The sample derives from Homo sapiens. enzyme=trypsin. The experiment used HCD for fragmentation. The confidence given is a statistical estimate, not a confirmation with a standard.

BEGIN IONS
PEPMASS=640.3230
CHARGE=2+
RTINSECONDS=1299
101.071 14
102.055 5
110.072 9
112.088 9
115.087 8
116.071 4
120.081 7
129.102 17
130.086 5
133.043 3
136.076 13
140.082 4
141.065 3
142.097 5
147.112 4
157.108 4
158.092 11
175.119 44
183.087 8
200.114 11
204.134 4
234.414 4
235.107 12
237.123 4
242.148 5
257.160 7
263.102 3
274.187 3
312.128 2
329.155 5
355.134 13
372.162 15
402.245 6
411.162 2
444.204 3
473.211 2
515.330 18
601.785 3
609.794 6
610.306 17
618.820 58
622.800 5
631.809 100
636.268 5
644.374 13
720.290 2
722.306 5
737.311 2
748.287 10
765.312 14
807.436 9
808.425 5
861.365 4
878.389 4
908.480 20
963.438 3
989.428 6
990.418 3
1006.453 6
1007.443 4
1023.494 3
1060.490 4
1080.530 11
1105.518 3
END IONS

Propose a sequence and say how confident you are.
[Carbamyl]-RGDTYELQVR, 99%

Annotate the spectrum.
175.119,y1
274.187,y2
402.245,y3
515.330,y4
644.374,y5
807.436,y6
908.480,y7
1023.494,y8
1080.530,y9
200.114,b1
372.162,b3
473.211,b4
636.268,b5
765.312,b6
878.389,b7
1006.453,b8
1105.518,b9
157.108,y1-H2O
158.092,y1-NH3
257.160,y2-NH3
355.134,b3-NH3
748.287,b6-NH3
861.365,b7-NH3
989.428,b8-NH3
631.809,parent-NH3 2+
242.148,internal LQ
101.071,Q immonium
102.055,E immonium
112.088,R-NH3 immonium
136.076,Y immonium